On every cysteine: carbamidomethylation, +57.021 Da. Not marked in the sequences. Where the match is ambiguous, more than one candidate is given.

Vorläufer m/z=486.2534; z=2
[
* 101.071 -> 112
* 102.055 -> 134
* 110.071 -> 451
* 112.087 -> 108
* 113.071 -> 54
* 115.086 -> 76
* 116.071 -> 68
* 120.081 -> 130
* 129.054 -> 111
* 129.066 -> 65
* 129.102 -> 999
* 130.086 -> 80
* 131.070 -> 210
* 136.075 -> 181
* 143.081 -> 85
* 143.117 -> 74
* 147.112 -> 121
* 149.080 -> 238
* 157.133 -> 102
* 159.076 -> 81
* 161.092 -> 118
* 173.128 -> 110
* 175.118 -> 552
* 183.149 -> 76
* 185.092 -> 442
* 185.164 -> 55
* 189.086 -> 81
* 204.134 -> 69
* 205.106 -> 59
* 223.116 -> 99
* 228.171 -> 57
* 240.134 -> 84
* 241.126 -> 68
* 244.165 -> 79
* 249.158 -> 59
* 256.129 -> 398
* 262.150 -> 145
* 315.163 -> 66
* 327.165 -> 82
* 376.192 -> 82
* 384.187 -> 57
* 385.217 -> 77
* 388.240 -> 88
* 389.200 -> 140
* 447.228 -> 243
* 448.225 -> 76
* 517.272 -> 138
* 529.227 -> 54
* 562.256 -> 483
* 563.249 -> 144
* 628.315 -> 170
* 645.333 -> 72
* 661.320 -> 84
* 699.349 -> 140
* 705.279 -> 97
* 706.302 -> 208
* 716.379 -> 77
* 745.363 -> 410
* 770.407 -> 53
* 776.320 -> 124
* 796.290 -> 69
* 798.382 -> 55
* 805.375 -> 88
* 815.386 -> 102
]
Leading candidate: [Acetyl]-AAAAGAEGRR - high
Modified residues: acetylation on the N-terminus
Elemental formula: C38H66N16O14
Mass error: -2.3 ppm
Backbone bonds with an ion: 6 of 9
Measured neutral mass: 970.492 Da
Stretches of unproven order: A1-A2, A6-E7, G8-R9
Ion assignments: 175.118: y(1) | 185.092: b(2) | 256.129: b(3) | 628.315: y(6)-NH3 | 699.349: y(7)-NH3 | 102.055: immonium E | 112.087: immonium R-NH3 | 388.240: y(3) | 327.165: b(4) | 716.379: y(7) | 384.187: b(5)

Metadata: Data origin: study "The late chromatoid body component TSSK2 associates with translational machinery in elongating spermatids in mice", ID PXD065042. Source organism: Mus musculus. Conditions of this sample: strain: C57BL/6; material: testis lysate; treatment: anti-TSSK2 immunoprecipitation; extract: co-immunoprecipitation on Protein G beads. For digestion, trypsin was used. Mass spectrometer: Q Exactive HF. Fragmentation method: HCD.